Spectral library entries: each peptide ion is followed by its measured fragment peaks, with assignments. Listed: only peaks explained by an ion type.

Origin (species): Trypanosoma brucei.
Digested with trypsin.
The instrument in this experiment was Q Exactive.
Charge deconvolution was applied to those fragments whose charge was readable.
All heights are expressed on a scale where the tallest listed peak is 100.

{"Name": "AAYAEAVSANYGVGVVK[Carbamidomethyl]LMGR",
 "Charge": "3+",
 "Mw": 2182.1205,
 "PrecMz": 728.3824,
 "peak_list": {"102.0557": [7, "E immonium"], "136.0761": [100, "Y immonium"], "143.1183": [10, "int. AV-CO"], "159.0785": [7, "int. SA"], "171.1132": [7, "int. AV"], "175.1196": [17, "y(1)"], "186.0877": [7, "int. AN"], "201.0878": [14, "int. AE"], "207.1134": [10, "int. AY-CO"], "232.1409": [9, "y(2)"], "235.1078": [14, "int. AY"], "306.1450": [31, "b(3)"], "363.1814": [7, "y(3)"], "364.1487": [8, "int. YAE"], "377.1837": [10, "b(4)"], "435.1867": [11, "int. AYAE"], "476.2632": [12, "y(4)"], "478.2336": [7, "a(5)"], "506.2207": [6, "b(5)"], "661.3835": [18, "y(5)"], "760.4513": [22, "y(6)"], "916.5392": [70, "y(8)"], "1015.6131": [8, "y(9)"], "1072.6346": [55, "y(10)"], "1235.7019": [19, "y(11)"], "1349.7357": [11, "y(12)"], "1420.7767": [7, "y(13)"], "1507.8074": [20, "y(14)"]}}
Confidence: 90%

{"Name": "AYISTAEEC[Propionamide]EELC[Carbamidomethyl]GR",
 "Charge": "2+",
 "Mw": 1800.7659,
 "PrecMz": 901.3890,
 "peak_list": {"136.0758": [40, "Y immonium"], "171.0762": [3, "int. ST-H2O"], "173.0919": [4, "int. TA"], "173.1292": [2, "int. IS-CO"], "175.1190": [8, "y(1)"], "189.0874": [3, "int. ST"], "201.0874": [6, "int. AE"], "201.1235": [11, "int. IS"], "207.1129": [70, "a(2)"], "232.1405": [20, "y(2)"], "235.1077": [100, "b(2)"], "259.0923": [3, "int. EE"], "330.1298": [3, "int. AEE"], "348.1916": [21, "b(3)"], "364.1877": [2, "int. YIS"], "375.1432": [2, "y(3)-NH3"], "389.1691": [4, "int. STAE"], "392.1709": [33, "y(3)"], "417.2116": [6, "b(4)-H2O"], "433.1396": [4, "int. EEC[Propionamide]"], "435.2250": [6, "b(4)"], "505.2556": [26, "y(4)"], "634.2958": [23, "y(5)"], "763.3372": [21, "y(6)"], "937.3876": [60, "y(7)"], "1048.4172": [8, "y(8)-H2O"], "1066.4294": [57, "y(8)"], "1177.4689": [6, "y(9)-H2O"], "1178.4532": [5, "y(9)-NH3"], "1195.4723": [73, "y(9)"], "1266.5094": [65, "y(10)"], "1349.5549": [1, "y(11)-H2O"], "1367.5574": [37, "y(11)"], "1436.5898": [5, "y(12)-H2O"], "1454.5894": [78, "y(12)"]}}
Confidence: 90%

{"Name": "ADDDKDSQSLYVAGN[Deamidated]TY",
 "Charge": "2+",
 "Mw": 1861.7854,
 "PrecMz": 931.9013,
 "peak_list": {"101.0715": [8, "Q immonium"], "129.0660": [11, "int. AG"], "136.0759": [100, "Y immonium"], "171.1127": [20, "int. VA"], "182.0813": [48, "y(1)"], "189.0870": [49, "int. N[Deamidated]T-CO"], "199.0715": [4, "int. N[Deamidated]T-H2O"], "217.0826": [38, "int. N[Deamidated]T"], "235.1443": [22, "int. YV-CO"], "263.1391": [8, "int. YV"], "265.1172": [6, "y(2)-H2O"], "274.1030": [79, "a(3)"], "283.1291": [38, "y(2)"], "345.1407": [67, "int. AGN[Deamidated]T"], "364.1860": [11, "int. SLY"], "380.1468": [34, "y(3)-H2O"], "398.1556": [21, "y(3)"], "437.1675": [58, "y(4)-H2O"], "455.1764": [32, "y(4)"], "472.6819": [8, "b(9)-H2O++"], "481.6869": [5, "b(9)++"], "508.2037": [36, "y(5)-H2O"], "526.2166": [49, "y(5)"], "529.2255": [8, "b(10)-H2O++"], "545.2189": [13, "b(5)"], "607.2733": [26, "y(6)-H2O"], "619.7676": [6, "b(11)++"], "625.2853": [19, "y(6)"], "642.2322": [10, "b(6)-H2O"], "660.2473": [27, "b(6)"], "729.2678": [5, "b(7)-H2O"], "747.2751": [10, "b(7)"], "857.3362": [6, "b(8)-H2O"], "875.3385": [23, "b(8)"], "944.3596": [5, "b(9)-H2O"], "945.3492": [5, "b(9)-NH3"], "962.3613": [12, "b(9)"], "1075.4482": [64, "b(10)"], "1210.5205": [8, "a(11)"], "1221.5024": [6, "b(11)-NH3"], "1238.5140": [34, "b(11)"], "1337.5817": [21, "b(12)"]}}
Confidence: 99%